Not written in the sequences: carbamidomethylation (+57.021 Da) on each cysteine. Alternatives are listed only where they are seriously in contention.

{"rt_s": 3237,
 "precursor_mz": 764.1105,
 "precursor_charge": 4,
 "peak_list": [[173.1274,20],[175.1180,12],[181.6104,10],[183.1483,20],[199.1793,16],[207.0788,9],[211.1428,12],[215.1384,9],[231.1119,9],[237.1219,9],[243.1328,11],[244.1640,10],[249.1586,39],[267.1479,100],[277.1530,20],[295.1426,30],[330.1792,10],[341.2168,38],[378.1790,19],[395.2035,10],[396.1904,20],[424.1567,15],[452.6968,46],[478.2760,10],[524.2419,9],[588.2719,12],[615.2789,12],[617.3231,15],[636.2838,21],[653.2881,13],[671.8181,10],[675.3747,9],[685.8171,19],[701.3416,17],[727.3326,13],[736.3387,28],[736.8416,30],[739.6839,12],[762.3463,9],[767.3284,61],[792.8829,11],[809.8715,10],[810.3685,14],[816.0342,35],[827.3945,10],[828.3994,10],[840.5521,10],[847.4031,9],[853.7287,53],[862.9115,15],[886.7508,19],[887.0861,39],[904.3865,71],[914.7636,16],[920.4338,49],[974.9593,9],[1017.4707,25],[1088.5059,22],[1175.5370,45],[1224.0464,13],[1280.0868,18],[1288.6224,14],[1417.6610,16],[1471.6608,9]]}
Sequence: FFTVLDDDRHNYLEISAIHNEEGYR - confident
Modifications: none
Elemental formula: C136H197N37O44
Monoisotopic mass: 3052.4315 Da
Share of listed intensity explained: 65%
Backbone bonds with an ion: 17 of 24
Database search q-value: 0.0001
Measured neutral mass: 3052.413 Da
Residues whose order the peaks leave open: D6-N11, G23-Y24
Fragment matches: 267.1479 a2, 904.3865 y7, 767.3284 y6, 853.7287 y21 3+, 920.4338 y23 3+, 452.6968 y7 2+, 1175.5370 y10, 887.0861 b22 3+, 249.1586 internal YL-CO, 816.0342 y20 3+, 295.1426 b2, 1017.4707 y8, 1088.5059 y9, 277.1530 internal YL, 396.1904 b3, 378.1790 b3-H2O, 886.7508 y22 3+, 1280.0868 y21 2+, 1417.6610 y12, 810.3685 b13-NH3 2+, 1288.6224 y11, 653.2881 y5, 615.2789 b10-NH3 2+, 175.1180 y1, 588.2719 y10 2+, 243.1328 internal LE, 395.2035 y3, 847.4031 y14 2+, 974.9593 b16-NH3 2+, 215.1384 internal LE-CO, 524.2419 y4, 762.3463 b12 2+

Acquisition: The protein sample was treated with trypsin for digestion. How were the spectra acquired? On Orbitrap Fusion Lumos, using HCD.